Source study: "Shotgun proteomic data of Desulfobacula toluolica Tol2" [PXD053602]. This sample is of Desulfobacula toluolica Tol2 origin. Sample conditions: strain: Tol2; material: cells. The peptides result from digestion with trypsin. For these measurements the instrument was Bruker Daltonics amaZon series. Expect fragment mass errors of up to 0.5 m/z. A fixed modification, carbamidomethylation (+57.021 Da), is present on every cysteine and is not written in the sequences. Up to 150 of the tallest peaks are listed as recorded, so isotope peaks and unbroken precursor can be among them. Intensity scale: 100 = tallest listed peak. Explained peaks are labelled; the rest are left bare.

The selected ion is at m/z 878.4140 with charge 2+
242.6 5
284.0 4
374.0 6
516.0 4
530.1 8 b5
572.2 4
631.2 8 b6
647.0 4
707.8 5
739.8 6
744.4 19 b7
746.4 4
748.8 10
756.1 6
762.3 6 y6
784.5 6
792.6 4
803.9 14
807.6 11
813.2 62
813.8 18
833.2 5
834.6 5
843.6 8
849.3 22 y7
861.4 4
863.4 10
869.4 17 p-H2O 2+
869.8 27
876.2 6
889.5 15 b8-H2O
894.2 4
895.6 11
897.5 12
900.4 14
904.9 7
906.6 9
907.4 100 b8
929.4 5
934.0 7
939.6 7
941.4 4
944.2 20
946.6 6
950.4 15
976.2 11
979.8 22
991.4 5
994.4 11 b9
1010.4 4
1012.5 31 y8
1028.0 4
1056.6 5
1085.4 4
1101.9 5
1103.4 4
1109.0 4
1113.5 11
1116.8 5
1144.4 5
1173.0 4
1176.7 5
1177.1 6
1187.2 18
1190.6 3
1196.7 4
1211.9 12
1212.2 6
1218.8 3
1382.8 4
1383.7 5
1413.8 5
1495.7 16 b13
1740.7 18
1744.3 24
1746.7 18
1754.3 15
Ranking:
  VIMGETLYSDSWLEI (99%)
Mods: none | Calculated monoisotopic mass: 1754.8437 Da | Explained intensity: 30% | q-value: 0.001 | Precursor neutral mass: 1754.813 Da | Stretches of unproven order: V1-E5, D10-L13, E14-I15